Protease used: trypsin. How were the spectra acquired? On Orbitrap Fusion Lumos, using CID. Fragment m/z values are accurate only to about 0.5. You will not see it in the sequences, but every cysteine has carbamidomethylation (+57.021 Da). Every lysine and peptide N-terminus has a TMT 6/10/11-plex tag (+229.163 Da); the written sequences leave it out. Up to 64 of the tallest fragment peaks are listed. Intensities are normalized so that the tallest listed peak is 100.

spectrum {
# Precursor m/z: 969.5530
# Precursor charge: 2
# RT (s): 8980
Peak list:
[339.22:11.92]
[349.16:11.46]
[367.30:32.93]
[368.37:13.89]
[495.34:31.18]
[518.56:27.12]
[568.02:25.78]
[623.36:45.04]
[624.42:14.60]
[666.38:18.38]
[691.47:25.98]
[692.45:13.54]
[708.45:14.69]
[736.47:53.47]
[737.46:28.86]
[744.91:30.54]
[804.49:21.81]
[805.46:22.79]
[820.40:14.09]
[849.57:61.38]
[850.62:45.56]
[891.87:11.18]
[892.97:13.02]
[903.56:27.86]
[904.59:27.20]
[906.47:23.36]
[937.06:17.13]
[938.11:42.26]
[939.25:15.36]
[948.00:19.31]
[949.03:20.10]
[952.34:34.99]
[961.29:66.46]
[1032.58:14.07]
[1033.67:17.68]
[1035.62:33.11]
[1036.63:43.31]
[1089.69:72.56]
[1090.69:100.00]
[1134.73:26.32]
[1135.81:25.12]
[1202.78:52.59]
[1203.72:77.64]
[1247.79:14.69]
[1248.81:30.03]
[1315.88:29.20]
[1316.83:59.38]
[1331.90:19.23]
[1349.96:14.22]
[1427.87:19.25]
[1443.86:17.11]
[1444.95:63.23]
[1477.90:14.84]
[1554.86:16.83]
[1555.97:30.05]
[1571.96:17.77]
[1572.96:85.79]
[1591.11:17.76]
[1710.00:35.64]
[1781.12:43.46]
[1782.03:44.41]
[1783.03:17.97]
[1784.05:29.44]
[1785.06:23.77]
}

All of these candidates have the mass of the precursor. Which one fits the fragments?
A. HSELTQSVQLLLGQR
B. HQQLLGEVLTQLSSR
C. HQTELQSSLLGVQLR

Candidate B, HQQLLGEVLTQLSSR.

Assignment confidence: 99%
Fragment assignments: 349.16 [y3] | 691.47 [y6] | 804.49 [y7] | 903.56 [y8] | 1032.58 [y9] | 1089.69 [y10] | 1202.78 [y11] | 1315.88 [y12] | 1443.86 [y13] | 1571.96 [y14] | 367.30 [b1] | 495.34 [b2] | 623.36 [b3] | 736.47 [b4] | 849.57 [b5] | 906.47 [b6] | 1035.62 [b7] | 518.56 [b7^2] | 1134.73 [b8] | 568.02 [b8^2] | 1247.79 [b9] | 1554.86 [y14-NH3] | 1331.90 [b10-NH3] | 1572.96 [b12-NH3] | 339.22 [a1] | 708.45 [a4] | 624.42 [b3 M+1] | 692.45 [y6 M+1] | 737.46 [b4 M+1]